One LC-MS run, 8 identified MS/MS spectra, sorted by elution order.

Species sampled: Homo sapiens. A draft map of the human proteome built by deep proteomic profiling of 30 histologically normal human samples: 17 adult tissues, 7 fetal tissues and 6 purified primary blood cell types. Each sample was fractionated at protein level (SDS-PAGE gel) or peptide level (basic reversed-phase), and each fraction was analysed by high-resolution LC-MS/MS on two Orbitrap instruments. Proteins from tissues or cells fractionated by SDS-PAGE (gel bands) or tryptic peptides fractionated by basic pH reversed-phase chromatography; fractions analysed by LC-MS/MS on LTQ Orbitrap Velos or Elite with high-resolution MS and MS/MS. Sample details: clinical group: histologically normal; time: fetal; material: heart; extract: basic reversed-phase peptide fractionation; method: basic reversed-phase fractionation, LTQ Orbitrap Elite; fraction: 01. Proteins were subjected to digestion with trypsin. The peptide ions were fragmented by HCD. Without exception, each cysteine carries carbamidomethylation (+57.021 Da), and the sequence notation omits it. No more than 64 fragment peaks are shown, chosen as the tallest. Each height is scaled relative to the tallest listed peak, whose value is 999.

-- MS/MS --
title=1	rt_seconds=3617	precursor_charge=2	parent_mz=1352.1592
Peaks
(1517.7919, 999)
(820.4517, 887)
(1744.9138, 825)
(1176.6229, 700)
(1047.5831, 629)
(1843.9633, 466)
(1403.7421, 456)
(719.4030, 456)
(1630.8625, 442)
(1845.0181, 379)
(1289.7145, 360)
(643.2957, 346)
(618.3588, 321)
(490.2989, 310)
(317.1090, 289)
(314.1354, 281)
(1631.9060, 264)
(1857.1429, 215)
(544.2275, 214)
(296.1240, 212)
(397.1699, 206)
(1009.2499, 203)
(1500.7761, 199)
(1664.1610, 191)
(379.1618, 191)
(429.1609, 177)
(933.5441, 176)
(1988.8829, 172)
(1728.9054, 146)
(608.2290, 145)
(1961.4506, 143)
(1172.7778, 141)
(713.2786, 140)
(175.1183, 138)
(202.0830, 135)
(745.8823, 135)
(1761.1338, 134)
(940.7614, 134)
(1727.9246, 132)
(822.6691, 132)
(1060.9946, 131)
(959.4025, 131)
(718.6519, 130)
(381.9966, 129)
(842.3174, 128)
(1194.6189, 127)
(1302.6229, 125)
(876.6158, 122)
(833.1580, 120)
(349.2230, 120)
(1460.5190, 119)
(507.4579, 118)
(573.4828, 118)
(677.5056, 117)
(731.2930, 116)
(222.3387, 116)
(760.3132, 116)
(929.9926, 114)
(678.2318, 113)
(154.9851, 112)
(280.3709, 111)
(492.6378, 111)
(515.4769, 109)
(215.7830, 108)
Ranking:
1. SNDPDTTEVNLNNIENITTQTLTR - firm, 99%
Error: +1.6 ppm; Bonds covered: 17 of 23
Ion assignments: 175.1183 = y1, 202.0830 = b2, 296.1240 = int PDT-H2O, 314.1354 = int PDT, 317.1090 = b3, 429.1609 = int DPDT, 490.2989 = y4, 544.2275 = int PDTTE, 618.3588 = y5, 643.2957 = int PDTTEV, 713.2786 = b7-H2O, 719.4030 = y6, 731.2930 = b7, 820.4517 = y7, 842.3174 = b8-H2O, 933.5441 = y8, 959.4025 = b9, 1047.5831 = y9, 1176.6229 = y10, 1289.7145 = y11, 1403.7421 = y12, 1500.7761 = y13-NH3, 1517.7919 = y13, 1630.8625 = y14, 1727.9246 = y15-NH3, 1744.9138 = y15, 1843.9633 = y16

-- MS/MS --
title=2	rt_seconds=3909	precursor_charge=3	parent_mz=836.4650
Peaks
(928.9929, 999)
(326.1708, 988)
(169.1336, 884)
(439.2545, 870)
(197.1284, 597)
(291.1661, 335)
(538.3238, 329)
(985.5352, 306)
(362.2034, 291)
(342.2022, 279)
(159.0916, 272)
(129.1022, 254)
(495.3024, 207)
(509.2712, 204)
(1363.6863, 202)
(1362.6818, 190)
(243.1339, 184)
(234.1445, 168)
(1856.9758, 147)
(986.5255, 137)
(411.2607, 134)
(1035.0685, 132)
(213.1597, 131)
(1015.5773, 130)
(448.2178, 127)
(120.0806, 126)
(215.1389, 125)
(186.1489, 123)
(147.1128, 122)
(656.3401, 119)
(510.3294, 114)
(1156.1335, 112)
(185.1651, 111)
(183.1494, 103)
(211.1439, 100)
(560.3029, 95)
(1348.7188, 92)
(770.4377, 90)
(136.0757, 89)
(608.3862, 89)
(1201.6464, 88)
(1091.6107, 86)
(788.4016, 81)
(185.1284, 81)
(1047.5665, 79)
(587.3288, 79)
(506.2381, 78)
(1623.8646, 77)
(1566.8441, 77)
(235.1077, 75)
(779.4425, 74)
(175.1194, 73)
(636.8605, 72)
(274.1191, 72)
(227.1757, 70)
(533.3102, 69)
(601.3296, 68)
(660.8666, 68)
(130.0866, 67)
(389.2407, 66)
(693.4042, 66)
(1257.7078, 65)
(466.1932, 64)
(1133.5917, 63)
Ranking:
1. PVELVIPIAGRPPPAASWFFAGSK - firm, 99%
Error: -0.2 ppm; Bonds covered: 13 of 23
Ion assignments: 120.0806 = immonium F, 129.1022 = y1-H2O, 130.0866 = y1-NH3, 147.1128 = y1, 159.0916 = immonium W, 169.1336 = a2, 183.1494 = int IP-CO, 185.1284 = int IA, 185.1651 = int LV-CO, 197.1284 = b2, 211.1439 = int IP, 213.1597 = int LV, 215.1389 = int EL-CO, 234.1445 = y2, 243.1339 = int EL, 274.1191 = int SW, 291.1661 = y3, 326.1708 = b3, 342.2022 = int VEL, 362.2034 = y4, 411.2607 = a4, 439.2545 = b4, 495.3024 = int PIAGR, 509.2712 = y5, 510.3294 = a5, 538.3238 = b5, 656.3401 = y6, 788.4016 = y15++, 928.9929 = y18++, 985.5352 = y19++, 1035.0685 = y20++, 1091.6107 = y21++, 1156.1335 = y22++, 1362.6818 = y13, 1363.6863 = y13 iso1, 1856.9758 = y18

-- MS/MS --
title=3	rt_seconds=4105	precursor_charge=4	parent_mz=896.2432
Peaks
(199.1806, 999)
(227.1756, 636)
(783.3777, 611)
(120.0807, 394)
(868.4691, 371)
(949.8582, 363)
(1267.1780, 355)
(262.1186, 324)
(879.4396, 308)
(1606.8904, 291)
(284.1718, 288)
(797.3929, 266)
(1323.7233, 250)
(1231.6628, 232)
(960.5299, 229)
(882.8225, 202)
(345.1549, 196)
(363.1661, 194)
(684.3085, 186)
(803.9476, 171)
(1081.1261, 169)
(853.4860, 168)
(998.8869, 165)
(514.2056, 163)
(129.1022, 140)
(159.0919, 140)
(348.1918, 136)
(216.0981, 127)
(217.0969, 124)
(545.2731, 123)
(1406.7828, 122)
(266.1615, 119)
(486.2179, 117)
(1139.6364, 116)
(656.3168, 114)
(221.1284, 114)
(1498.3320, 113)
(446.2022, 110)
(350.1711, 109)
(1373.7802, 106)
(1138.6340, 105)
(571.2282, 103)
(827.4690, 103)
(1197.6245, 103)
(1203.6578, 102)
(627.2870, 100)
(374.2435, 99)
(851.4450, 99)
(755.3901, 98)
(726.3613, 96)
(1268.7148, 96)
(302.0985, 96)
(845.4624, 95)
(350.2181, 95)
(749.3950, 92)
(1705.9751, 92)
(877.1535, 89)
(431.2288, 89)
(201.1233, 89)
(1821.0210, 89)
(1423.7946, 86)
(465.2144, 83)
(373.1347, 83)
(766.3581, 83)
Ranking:
1. LLFNTFTVLAGEDLKVDVPFIGRPTPAVTWHK - good, 90%
Error: -0.3 ppm; Bonds covered: 12 of 31
Ion assignments: 120.0807 = immonium F, 129.1022 = y1-H2O, 159.0919 = immonium W, 199.1806 = a2, 201.1233 = int TV, 216.0981 = int NT, 227.1756 = b2, 262.1186 = int FN, 266.1615 = y2-H2O, 284.1718 = y2, 302.0985 = int GED, 345.1549 = int FNT-H2O, 348.1918 = int FTV, 350.1711 = int TFT, 363.1661 = int FNT, 373.1347 = int AGED, 374.2435 = b3, 803.9476 = y14++, 853.4860 = y15++, 882.8225 = y24+++, 960.5299 = y17++, 1081.1261 = y19++, 1138.6340 = y20++, 1231.6628 = y22++, 1267.1780 = y23++, 1323.7233 = y24++, 1423.7946 = y26++, 1606.8904 = y14, 1705.9751 = y15

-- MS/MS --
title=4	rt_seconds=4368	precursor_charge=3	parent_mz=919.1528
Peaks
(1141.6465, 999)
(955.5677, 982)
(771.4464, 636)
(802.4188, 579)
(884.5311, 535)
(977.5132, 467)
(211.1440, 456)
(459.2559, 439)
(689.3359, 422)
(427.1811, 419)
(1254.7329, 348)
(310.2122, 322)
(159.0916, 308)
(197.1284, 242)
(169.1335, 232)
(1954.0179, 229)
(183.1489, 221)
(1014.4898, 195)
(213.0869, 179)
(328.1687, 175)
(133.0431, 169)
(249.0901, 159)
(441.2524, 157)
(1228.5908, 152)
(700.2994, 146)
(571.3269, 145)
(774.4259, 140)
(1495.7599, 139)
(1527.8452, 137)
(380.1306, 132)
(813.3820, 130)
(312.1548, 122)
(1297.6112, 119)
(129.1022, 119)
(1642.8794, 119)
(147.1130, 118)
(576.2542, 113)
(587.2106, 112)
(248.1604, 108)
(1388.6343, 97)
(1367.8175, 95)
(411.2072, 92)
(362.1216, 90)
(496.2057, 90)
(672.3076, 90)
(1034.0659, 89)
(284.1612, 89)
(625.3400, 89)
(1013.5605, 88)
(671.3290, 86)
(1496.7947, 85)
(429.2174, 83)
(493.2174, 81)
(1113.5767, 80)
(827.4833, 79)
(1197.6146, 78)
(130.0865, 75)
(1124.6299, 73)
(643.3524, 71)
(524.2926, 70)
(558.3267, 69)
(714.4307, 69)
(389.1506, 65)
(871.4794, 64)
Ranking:
1. LPVMTM(ox)IPDVDCLLWAIGRVPNTK - good, 95%
Error: +3.4 ppm; Bonds covered: 20 of 23
Ion assignments: 129.1022 = y1-H2O, 130.0865 = y1-NH3, 133.0431 = immonium C(cam), 147.1130 = y1, 159.0916 = immonium W, 169.1335 = int PV-CO, 183.1489 = a2, 197.1284 = int PV, 211.1440 = b2, 213.0869 = int PD, 248.1604 = y2, 249.0901 = int TM(ox), 310.2122 = b3, 312.1548 = int PDV, 328.1687 = int PVM, 362.1216 = int MTM(ox)-H2O, 380.1306 = int MTM(ox), 389.1506 = int DCL, 427.1811 = int PDVD, 429.2174 = int PVMT, 441.2524 = b4, 459.2559 = y4, 493.2174 = int MTM(ox)I, 524.2926 = b5-H2O, 558.3267 = y5, 571.3269 = y10++, 576.2542 = int PVMTM(ox), 587.2106 = int PDVDC, 625.3400 = b6-CH4SO, 671.3290 = b6-H2O, 689.3359 = b6, 700.2994 = int PDVDCL, 714.4307 = y6, 771.4464 = y7, 774.4259 = a7, 802.4188 = b7, 871.4794 = y15++, 884.5311 = y8, 955.5677 = y9, 977.5132 = y17++, 1014.4898 = b9, 1113.5767 = b10, 1124.6299 = y10-NH3, 1141.6465 = y10, 1197.6146 = b21++, 1228.5908 = b11, 1254.7329 = y11, 1367.8175 = y12, 1388.6343 = b12, 1527.8452 = y13, 1642.8794 = y14, 1954.0179 = y17

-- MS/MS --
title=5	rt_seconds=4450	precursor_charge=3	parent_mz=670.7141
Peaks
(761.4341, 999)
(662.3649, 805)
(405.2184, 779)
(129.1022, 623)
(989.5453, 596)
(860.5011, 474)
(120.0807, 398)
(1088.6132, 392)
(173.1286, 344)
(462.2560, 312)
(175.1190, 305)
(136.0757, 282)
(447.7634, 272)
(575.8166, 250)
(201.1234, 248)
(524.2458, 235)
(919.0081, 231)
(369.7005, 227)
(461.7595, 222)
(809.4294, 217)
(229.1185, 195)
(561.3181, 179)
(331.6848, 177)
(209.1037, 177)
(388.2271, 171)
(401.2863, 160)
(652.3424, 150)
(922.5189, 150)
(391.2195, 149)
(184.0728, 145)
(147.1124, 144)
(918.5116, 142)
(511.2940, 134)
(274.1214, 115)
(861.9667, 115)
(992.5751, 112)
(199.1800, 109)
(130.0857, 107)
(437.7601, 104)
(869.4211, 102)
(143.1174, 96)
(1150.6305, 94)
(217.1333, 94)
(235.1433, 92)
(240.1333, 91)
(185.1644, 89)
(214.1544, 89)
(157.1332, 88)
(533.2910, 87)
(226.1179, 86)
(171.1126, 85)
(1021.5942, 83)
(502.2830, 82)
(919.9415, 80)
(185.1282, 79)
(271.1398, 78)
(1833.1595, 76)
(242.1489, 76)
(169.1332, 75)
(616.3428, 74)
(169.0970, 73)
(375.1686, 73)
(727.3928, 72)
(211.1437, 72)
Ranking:
1. FPKLHDAIVEVVTCLLR - firm, 99%
Error: +3.6 ppm; Bonds covered: 11 of 16
Ion assignments: 120.0807 = immonium F, 157.1332 = int AI-CO, 173.1286 = int VT-CO, 175.1190 = y1, 185.1282 = int AI, 201.1234 = int VT, 217.1333 = a2, 229.1185 = int VE, 235.1433 = b4-NH3++, 274.1214 = int CL, 331.6848 = y5++, 369.7005 = b6++, 375.1686 = int TCL, 401.2863 = y3, 405.2184 = b7++, 461.7595 = b8++, 511.2940 = b9++, 561.3181 = y4, 575.8166 = b10++, 616.3428 = b11-H2O++, 662.3649 = y5, 761.4341 = y6, 809.4294 = b7, 860.5011 = y7, 861.9667 = b15++, 918.5116 = b16++, 919.0081 = b16++ iso1, 922.5189 = b8, 989.5453 = y8, 1088.6132 = y9, 1150.6305 = b10

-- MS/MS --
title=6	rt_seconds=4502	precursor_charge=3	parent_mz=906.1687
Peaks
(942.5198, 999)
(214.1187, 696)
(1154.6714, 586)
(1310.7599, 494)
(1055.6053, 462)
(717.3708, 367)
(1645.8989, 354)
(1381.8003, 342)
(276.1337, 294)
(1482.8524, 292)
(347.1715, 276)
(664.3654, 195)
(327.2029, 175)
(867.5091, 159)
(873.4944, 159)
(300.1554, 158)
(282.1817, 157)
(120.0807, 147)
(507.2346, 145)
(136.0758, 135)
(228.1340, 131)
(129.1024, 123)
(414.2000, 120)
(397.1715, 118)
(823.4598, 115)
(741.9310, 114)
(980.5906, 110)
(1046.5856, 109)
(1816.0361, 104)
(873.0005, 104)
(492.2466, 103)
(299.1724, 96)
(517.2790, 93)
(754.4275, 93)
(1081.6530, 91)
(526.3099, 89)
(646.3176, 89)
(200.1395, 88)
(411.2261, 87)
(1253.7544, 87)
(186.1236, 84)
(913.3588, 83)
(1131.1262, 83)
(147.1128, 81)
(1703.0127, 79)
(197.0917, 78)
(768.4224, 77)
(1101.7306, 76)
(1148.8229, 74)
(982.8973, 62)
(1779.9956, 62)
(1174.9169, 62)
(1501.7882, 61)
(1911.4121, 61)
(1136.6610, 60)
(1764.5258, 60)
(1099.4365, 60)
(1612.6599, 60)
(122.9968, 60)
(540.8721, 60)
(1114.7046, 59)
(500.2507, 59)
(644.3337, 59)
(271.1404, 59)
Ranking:
1. VNLEGIFQAVYTAGVVLPKPIATCR - firm, 99%
Error: +2.2 ppm; Bonds covered: 13 of 24
Ion assignments: 120.0807 = immonium F, 136.0758 = immonium Y, 186.1236 = a2, 197.0917 = b2-NH3, 200.1395 = int NL-CO, 214.1187 = b2, 228.1340 = int NL, 276.1337 = int FQ, 282.1817 = int PIA, 299.1724 = int QAV, 300.1554 = int LEG, 327.2029 = b3, 347.1715 = int FQA, 414.2000 = int NLEG, 507.2346 = y4, 717.3708 = y6, 741.9310 = y14++, 823.4598 = y15++, 873.0005 = y16++, 873.4944 = y16++ iso1, 942.5198 = y8, 1055.6053 = y9, 1131.1262 = y21++, 1136.6610 = y10-H2O, 1154.6714 = y10, 1310.7599 = y12, 1381.8003 = y13, 1482.8524 = y14, 1645.8989 = y15

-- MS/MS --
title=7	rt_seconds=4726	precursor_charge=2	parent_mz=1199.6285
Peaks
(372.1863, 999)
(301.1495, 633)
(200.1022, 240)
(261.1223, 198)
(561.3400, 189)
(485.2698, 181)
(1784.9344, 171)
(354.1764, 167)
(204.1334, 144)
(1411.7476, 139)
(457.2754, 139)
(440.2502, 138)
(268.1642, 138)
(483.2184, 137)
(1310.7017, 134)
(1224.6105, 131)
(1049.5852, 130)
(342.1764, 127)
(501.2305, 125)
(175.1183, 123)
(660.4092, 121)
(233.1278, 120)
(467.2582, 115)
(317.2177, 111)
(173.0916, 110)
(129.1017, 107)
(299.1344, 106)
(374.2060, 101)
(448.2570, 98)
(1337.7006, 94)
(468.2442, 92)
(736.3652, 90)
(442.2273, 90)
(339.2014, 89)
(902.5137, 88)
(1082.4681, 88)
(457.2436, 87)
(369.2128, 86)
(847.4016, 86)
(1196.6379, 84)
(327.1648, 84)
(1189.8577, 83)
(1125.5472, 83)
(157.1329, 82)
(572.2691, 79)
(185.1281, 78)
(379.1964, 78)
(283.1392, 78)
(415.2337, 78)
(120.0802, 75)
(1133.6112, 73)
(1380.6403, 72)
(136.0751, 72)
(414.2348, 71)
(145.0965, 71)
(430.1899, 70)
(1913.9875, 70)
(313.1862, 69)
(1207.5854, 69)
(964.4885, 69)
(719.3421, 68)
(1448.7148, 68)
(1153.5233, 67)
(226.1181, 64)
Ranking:
1. TAQAIEPYITNFFNQVLMLGK - firm, 99%
Error: +0.9 ppm; Bonds covered: 14 of 20
Ion assignments: 120.0802 = immonium F, 129.1017 = y1-H2O, 136.0751 = immonium Y, 145.0965 = a2, 157.1329 = int AI-CO, 173.0916 = b2, 185.1281 = int AI, 200.1022 = int AQ, 204.1334 = y2, 233.1278 = int PY-CO, 261.1223 = int PY, 283.1392 = b3-H2O, 301.1495 = b3, 313.1862 = int QAI, 317.2177 = y3, 342.1764 = int NQV, 354.1764 = b4-H2O, 372.1863 = b4, 374.2060 = int PYI, 415.2337 = int LMLG, 442.2273 = int QAIE, 448.2570 = y4, 457.2754 = a5, 467.2582 = b5-H2O, 468.2442 = b5-NH3, 485.2698 = b5, 561.3400 = y5, 660.4092 = y6, 736.3652 = int PYITNF, 902.5137 = y8, 1049.5852 = y9, 1196.6379 = y10, 1411.7476 = y12, 1784.9344 = y15, 1913.9875 = y16

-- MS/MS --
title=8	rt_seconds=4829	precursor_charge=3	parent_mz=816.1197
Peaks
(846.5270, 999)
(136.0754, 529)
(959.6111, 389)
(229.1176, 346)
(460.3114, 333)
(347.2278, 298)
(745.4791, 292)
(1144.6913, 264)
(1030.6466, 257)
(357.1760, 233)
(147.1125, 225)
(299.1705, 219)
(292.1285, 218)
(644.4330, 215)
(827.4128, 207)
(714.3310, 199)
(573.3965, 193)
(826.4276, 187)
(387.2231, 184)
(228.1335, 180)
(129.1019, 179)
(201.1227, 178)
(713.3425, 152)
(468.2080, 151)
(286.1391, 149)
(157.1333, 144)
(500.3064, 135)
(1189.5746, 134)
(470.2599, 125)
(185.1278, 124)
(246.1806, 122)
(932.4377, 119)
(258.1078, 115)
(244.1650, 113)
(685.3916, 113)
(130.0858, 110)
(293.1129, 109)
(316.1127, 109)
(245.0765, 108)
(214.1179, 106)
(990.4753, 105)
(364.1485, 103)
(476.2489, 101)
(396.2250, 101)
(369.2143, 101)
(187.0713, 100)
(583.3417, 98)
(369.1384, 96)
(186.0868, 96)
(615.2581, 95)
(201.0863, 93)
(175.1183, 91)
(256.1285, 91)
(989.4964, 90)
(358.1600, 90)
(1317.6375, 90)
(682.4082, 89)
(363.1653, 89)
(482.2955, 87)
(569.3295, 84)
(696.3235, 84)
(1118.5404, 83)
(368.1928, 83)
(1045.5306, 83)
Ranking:
1. LDQ(deam)AGEVLYQALNAITTAILTVK - firm, 98%
Error: +0.3 ppm; Bonds covered: 19 of 22
Ion assignments: 129.1019 = y1-H2O, 130.0858 = y1-NH3, 136.0754 = immonium Y, 147.1125 = y1, 157.1333 = int AL-CO, 185.1278 = int AL, 186.0868 = int NA, 187.0713 = int GE, 201.0863 = int Q(deam)A, 201.1227 = a2, 228.1335 = int LN, 229.1176 = b2, 245.0765 = int DQ(deam), 246.1806 = y2, 258.1078 = int Q(deam)AG, 286.1391 = int GEV, 292.1285 = int YQ, 299.1705 = int ALN, 316.1127 = int DQ(deam)A, 347.2278 = y3, 357.1760 = int AGEV, 358.1600 = b3, 363.1653 = int YQA, 387.2231 = int AITT, 460.3114 = y4, 468.2080 = b5-H2O, 476.2489 = int LYQA, 573.3965 = y5, 615.2581 = b6, 644.4330 = y6, 696.3235 = b7-H2O, 714.3310 = b7, 745.4791 = y7, 827.4128 = b8, 846.5270 = y8, 959.6111 = y9, 990.4753 = b9, 1030.6466 = y10, 1118.5404 = b10, 1144.6913 = y11, 1189.5746 = b11